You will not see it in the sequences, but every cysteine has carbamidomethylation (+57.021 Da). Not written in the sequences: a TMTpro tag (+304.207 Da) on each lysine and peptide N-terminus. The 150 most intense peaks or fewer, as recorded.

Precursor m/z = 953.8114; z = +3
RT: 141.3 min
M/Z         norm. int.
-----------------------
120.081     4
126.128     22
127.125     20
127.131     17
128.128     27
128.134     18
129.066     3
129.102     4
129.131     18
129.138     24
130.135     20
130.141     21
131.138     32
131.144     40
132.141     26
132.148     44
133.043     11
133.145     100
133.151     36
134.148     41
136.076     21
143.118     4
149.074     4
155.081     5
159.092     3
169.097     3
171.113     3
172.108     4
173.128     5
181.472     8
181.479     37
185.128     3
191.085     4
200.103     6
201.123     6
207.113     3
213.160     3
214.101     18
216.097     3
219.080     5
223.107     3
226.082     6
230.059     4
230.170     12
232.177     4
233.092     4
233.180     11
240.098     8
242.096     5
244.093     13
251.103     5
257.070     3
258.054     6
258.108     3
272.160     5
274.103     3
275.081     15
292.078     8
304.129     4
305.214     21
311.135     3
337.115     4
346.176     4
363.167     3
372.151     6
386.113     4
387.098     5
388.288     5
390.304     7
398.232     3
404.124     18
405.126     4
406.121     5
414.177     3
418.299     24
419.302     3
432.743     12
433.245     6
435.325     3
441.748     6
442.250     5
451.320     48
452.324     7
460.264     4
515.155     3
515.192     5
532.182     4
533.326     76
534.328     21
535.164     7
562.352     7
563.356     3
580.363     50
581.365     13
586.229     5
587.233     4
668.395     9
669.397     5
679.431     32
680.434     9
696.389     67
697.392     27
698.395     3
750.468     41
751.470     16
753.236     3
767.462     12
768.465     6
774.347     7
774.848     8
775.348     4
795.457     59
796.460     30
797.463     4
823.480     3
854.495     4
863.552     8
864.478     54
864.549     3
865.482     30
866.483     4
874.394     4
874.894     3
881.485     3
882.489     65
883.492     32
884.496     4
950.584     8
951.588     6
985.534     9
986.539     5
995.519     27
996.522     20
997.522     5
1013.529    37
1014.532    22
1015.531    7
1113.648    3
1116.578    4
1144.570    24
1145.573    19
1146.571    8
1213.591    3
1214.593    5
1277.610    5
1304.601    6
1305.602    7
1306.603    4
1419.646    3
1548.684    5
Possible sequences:
  LDYVSMMCNEQAYSIAVEK, probability 60%
  LDYVSMMCNEQAYSLAVEK, probability 35%
Labelled peaks (best match): 126.128 reporter, 127.125 reporter, 127.131 reporter, 128.128 reporter, 128.134 reporter, 129.131 reporter, 129.138 reporter, 130.135 reporter, 130.141 reporter, 131.138 reporter, 131.144 reporter, 132.141 reporter, 132.148 reporter, 133.043 immonium C(cam), 133.145 reporter, 133.151 reporter, 134.148 reporter, 136.076 immonium Y, 143.118 int. AV-CO, 171.113 int. AV, 172.108 int. QA-CO, 173.128 int. SI-CO, 185.128 int. IA, 191.085 int. SM-CO, 200.103 int. QA, 201.123 int. SI, 216.097 int. NE-CO, 219.080 int. SM, 223.107 int. YS-CO, 226.082 int. NE-H2O, 233.092 int. YS-H2O, 240.098 int. EQ-H2O, 244.093 int. NE, 251.103 int. YS, 258.108 int. EQ, 272.160 int. SIA, 275.081 int. CN, 292.078 int. MC, 305.214 whole tag, 363.167 int. QAY, 372.151 int. NEQ, 386.113 int. CNE-H2O, 390.304 a1, 404.124 int. CNE, 405.126 int. CNE M+1, 406.121 int. MCN, 418.299 b1, 419.302 b1 M+1, 451.320 y1, 452.324 y1 M+1, 532.182 int. CNEQ, 533.326 b2, 534.328 b2 M+1, 535.164 int. MCNE, 562.352 y2-H2O, 563.356 y2-H2O M+1, 580.363 y2, 581.365 y2 M+1, 668.395 a3, 669.397 a3 M+1, 679.431 y3, 680.434 y3 M+1, 696.389 b3, 697.392 b3 M+1, 698.395 b3 M+2, 750.468 y4, 751.470 y4 M+1, 767.462 a4, 768.465 a4 M+1, 795.457 b4, 796.460 b4 M+1, 797.463 b4 M+2, 854.495 a5, 863.552 y5, 864.478 b5-H2O, 864.549 y5 M+1, 865.482 b5-H2O M+1, 866.483 b5-H2O M+2, 882.489 b5, 883.492 b5 M+1, 884.496 b5 M+2, 950.584 y6, 951.588 y6 M+1, 985.534 a6, 986.539 a6 M+1, 995.519 b6-H2O, 996.522 b6-H2O M+1, 997.522 b6-H2O M+2, 1013.529 b6, 1014.532 b6 M+1, 1015.531 b6 M+2, 1113.648 y7, 1116.578 a7, 1144.570 b7, 1145.573 b7 M+1, 1146.571 b7 M+2, 1304.601 b8, 1305.602 b8 M+1, 1306.603 b8 M+2

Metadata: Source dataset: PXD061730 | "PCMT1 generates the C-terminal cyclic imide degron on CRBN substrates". The study's record names Homo sapiens and Mus musculus. The sample: run type: fraction series; material: hippocampus; tmt channels: wild type and Crbn knockout mice (4 each); fraction: 14. Proteins were subjected to digestion with trypsin. MS2 spectra: HCD, acquired on Orbitrap Eclipse.